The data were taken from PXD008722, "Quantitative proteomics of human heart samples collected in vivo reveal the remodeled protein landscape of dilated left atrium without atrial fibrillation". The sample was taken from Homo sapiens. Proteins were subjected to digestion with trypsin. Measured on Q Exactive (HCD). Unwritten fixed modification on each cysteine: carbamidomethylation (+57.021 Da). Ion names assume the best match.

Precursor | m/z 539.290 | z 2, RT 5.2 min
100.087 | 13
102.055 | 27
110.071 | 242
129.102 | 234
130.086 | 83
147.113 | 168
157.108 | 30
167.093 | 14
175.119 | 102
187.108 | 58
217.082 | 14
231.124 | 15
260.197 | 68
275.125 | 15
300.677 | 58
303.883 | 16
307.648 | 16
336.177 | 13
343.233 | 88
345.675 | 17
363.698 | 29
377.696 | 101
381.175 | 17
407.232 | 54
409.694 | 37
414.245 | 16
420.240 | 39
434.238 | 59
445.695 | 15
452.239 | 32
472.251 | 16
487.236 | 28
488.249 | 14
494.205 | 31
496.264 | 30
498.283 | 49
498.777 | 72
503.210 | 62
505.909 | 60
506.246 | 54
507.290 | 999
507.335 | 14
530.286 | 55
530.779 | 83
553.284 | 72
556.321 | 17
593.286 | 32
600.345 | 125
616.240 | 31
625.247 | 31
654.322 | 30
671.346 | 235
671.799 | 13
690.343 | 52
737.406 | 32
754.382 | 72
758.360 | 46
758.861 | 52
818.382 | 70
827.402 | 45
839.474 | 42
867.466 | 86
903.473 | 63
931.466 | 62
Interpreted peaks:
  147.113 y1
  260.197 y2
  407.232 y3
  414.245 b3
  556.321 b5
  671.346 b6
  336.177 b6(2+)
  818.382 b7
  409.694 b7(2+)
  931.466 b8
  129.102 y1-H2O
  130.086 y1-NH3
  343.233 y3-CH4SO
  654.322 b6-NH3
  754.382 b7-CH4SO
  867.466 b8-CH4SO
  903.473 a8
  507.290 parent-CH4SO(2+)
  530.286 parent-H2O(2+)
  530.779 parent-NH3(2+)
  102.055 Imm-E
Candidates, best first:
- RKEAADM(ox)LK (prob. 99%)
Bonds covered: 5 of 8
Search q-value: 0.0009
Protein match: Dynamin-1-like protein (DNM1L, O00429)
Residues: 710-718
Measured neutral mass: 1076.565 Da
Residues whose order the peaks leave open: R1-E3